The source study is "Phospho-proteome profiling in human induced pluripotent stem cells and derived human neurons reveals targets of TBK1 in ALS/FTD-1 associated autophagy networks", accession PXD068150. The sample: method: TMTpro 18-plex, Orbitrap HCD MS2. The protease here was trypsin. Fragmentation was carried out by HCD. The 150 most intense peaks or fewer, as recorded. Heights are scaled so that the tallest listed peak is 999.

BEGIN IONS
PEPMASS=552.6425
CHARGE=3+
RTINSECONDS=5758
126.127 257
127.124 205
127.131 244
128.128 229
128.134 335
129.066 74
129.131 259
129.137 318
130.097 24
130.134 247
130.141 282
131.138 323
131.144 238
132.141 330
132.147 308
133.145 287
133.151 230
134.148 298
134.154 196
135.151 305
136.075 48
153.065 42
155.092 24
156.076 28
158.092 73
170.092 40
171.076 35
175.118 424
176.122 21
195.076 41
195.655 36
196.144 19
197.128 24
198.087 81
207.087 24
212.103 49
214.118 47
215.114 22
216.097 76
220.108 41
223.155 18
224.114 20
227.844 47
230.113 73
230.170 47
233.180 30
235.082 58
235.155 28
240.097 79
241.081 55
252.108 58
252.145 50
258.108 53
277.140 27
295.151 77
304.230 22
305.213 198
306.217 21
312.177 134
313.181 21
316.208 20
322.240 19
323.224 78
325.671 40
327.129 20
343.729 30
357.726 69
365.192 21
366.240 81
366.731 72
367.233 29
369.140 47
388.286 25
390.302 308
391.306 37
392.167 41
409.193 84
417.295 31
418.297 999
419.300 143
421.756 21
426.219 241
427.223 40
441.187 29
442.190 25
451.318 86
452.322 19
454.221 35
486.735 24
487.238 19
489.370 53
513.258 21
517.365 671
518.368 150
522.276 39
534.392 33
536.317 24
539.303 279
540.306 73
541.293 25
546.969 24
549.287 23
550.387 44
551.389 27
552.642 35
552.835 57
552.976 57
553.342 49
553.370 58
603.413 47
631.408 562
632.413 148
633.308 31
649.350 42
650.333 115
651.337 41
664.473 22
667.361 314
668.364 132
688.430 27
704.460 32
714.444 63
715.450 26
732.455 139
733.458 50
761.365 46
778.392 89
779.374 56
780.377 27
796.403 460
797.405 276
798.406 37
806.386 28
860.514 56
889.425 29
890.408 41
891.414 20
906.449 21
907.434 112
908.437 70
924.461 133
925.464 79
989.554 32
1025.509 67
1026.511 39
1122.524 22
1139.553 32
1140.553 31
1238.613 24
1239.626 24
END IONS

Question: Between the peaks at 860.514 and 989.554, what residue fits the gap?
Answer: Taking the difference yields 129.040, in agreement with glutamate (E), residue mass 129.043.

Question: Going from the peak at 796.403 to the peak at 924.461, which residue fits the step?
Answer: The interval measures 128.058 and matches glutamine (Q), residue mass 128.059.

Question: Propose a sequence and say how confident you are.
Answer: (+304.21)-IVNTQEQLNHR
Assignment confidence: confident

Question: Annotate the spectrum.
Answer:
175.118 → y(1)
312.177 → y(2)
426.219 → y(3)
539.303 → y(4)
667.361 → y(5)
796.403 → y(6)
924.461 → y(7)
1025.509 → y(8)
513.258 → y(8)²⁺
1139.553 → y(9)
1238.613 → y(10)
418.297 → b(1)
517.365 → b(2)
631.408 → b(3)
732.455 → b(4)
860.514 → b(5)
989.554 → b(6)
158.092 → y(1)-NH3
295.151 → y(2)-NH3
409.193 → y(3)-NH3
522.276 → y(4)-NH3
650.333 → y(5)-NH3
325.671 → y(5)-NH3²⁺
778.392 → y(6)-H2O
779.374 → y(6)-NH3
906.449 → y(7)-H2O
907.434 → y(7)-NH3
454.221 → y(7)-NH3²⁺
1122.524 → y(9)-NH3
714.444 → b(4)-H2O
390.302 → a(1)
489.370 → a(2)
603.413 → a(3)
704.460 → a(4)
546.969 → precursor-NH3³⁺
552.642 → precursor³⁺
198.087 → internal NT-H2O
212.103 → internal TQ-H2O
214.118 → internal VN
216.097 → internal NT
224.114 → internal NH-CO
230.113 → internal TQ
240.097 → internal QE-H2O
252.108 → internal NH
258.108 → internal QE
365.192 → internal LNH
305.213 → whole tag
126.127 → reporter
127.124 → reporter
127.131 → reporter
128.128 → reporter
128.134 → reporter
129.131 → reporter
129.137 → reporter
130.134 → reporter
130.141 → reporter
131.138 → reporter
131.144 → reporter
132.141 → reporter
132.147 → reporter
133.145 → reporter
133.151 → reporter
134.148 → reporter
134.154 → reporter
135.151 → reporter
176.122 → y(1)+i
306.217 → whole tag+i
313.181 → y(2)+i
391.306 → a(1)+i
419.300 → b(1)+i
427.223 → y(3)+i
518.368 → b(2)+i
540.306 → y(4)+i
552.976 → precursor³⁺+i
632.413 → b(3)+i
651.337 → y(5)-NH3+i
668.364 → y(5)+i
715.450 → b(4)-H2O+i
733.458 → b(4)+i
780.377 → y(6)-NH3+i
797.405 → y(6)+i
798.406 → y(6)+2i
908.437 → y(7)-NH3+i
925.464 → y(7)+i
1026.511 → y(8)+i
1140.553 → y(9)+i
1239.626 → y(10)+i

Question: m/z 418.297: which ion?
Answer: The ion observed at m/z 418.297 is b(1). It represents the first residue (I), charge 1+.

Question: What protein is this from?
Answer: Spectrin beta chain, non-erythrocytic 2 (SPTBN2, O15020), residues 929 to 939.

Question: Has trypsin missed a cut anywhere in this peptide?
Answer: Missed cleavages: none.

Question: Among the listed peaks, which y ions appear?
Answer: y1, y2, y3, y4, y5, y6, y7, y8, y9 and y10.